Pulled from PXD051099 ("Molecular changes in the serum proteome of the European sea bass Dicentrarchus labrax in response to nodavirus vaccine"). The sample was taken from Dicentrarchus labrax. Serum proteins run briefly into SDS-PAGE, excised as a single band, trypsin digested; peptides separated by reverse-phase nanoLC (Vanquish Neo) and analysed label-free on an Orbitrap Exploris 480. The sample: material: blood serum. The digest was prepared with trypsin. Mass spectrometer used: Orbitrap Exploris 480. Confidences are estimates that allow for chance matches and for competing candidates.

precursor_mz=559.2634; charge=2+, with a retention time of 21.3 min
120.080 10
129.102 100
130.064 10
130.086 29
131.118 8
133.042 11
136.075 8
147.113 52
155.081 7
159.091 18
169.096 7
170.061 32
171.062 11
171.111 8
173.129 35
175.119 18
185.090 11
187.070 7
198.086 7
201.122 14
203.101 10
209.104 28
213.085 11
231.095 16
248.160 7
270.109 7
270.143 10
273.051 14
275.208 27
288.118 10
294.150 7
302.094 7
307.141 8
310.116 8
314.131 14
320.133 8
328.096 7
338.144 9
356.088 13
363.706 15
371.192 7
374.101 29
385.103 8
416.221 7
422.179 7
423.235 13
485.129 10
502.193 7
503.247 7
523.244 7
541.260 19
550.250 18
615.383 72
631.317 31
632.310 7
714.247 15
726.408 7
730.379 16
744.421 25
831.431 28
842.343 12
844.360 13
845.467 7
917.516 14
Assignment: C[+39.9949]ETEGPSVKK, 75%
Precursor neutral mass: 1116.512 Da
Assigned peaks:
129.102  y1-18
130.086  y1-17
147.113  y1
270.109  internal TEG-18
273.051  b2
275.208  y2
288.118  internal TEG
356.088  b3-18
363.706  y7-18^2
374.101  b3
423.235  y8^2
485.129  b4-18
550.250  precursor-18^2
615.383  y6
726.408  y7-18
744.421  y7
845.467  y8